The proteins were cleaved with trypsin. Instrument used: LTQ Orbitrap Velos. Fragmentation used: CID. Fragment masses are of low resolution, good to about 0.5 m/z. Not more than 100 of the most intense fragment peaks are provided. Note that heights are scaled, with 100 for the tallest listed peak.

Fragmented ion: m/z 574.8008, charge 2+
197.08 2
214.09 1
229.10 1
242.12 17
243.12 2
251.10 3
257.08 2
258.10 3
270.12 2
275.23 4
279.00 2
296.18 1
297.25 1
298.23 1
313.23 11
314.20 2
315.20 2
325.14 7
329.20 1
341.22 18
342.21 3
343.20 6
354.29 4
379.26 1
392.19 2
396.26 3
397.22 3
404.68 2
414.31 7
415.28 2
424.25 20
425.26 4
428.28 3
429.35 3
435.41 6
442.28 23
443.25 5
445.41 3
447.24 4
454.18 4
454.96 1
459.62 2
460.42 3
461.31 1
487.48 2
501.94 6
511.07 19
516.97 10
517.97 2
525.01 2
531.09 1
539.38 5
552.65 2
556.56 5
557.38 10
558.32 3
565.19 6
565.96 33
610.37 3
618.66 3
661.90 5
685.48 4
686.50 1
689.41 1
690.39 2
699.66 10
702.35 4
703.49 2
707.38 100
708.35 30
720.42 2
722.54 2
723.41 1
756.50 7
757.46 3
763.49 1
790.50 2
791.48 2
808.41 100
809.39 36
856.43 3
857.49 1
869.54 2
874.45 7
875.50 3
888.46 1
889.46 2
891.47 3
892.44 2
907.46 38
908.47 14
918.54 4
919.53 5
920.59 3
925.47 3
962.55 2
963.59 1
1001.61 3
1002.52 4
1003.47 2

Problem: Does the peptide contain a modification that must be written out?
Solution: None.

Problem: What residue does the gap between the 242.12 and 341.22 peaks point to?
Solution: A difference of 99.10 is observed; it matches valine (V), residue mass 99.07.

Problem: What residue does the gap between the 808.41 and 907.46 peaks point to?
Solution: Spacing 99.05 -> valine (V), residue mass 99.07.

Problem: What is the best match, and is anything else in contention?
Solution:
- AGIVTPYGDQK - 0.99

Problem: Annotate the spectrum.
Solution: 242.12 b3, 275.23 y2, 313.23 a4, 341.22 b4, 414.31 a5, 424.25 b5-18, 425.26 b5-18 13C, 442.28 b5, 443.25 b5 13C, 447.24 y4, 511.07 y9^2, 565.96 prec-18^2, 610.37 y5, 690.39 y6-17, 702.35 b7, 703.49 b7 13C, 707.38 y6, 708.35 y6 13C, 808.41 y7, 809.39 y7 13C, 856.43 b9-18, 857.49 b9-18 13C, 874.45 b9, 875.50 b9 13C, 889.46 y8-18, 907.46 y8, 908.47 y8 13C